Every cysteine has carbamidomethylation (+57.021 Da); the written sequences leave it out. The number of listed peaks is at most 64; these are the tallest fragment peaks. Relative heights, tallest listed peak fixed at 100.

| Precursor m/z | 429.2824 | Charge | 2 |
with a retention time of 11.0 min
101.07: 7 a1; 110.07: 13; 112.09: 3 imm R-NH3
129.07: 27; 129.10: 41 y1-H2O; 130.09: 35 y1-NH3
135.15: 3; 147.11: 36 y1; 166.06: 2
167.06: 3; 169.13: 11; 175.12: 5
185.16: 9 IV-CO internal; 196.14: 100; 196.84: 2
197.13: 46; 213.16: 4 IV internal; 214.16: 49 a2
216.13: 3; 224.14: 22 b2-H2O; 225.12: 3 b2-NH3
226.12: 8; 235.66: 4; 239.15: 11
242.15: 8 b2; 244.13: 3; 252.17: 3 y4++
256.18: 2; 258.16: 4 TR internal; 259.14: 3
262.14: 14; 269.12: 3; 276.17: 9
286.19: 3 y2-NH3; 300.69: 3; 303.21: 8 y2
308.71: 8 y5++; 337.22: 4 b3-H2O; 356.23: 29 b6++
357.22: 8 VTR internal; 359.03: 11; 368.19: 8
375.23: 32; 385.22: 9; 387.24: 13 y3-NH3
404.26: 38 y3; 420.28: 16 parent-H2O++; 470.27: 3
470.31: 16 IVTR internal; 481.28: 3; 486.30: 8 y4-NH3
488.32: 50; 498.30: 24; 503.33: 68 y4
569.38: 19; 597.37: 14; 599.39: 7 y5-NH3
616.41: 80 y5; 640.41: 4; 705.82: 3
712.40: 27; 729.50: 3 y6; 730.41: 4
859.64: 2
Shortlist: {"QIIVTRK": "near certain"}
Formula: C38H72N12O10
Theoretical neutral mass: 856.5494 Da
Backbone bonds with an ion: 6 of 6
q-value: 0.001
Protein's organism: Mus musculus
Observed mass: 856.550 Da
Order not fixed by the main ion series: none
Likely co-fragmented peptide: VRELVDK, charge 2, m/z 429.76; its peaks: b2 256.18, y2 262.14, b3 385.22, b4 498.30, b5 597.37, b6 712.40

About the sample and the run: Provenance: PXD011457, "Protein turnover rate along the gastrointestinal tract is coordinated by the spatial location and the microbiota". Organism: Mus musculus. Conditions of this sample: fraction: SAX fraction pH 11. Protease: trypsin. Fragmented by HCD.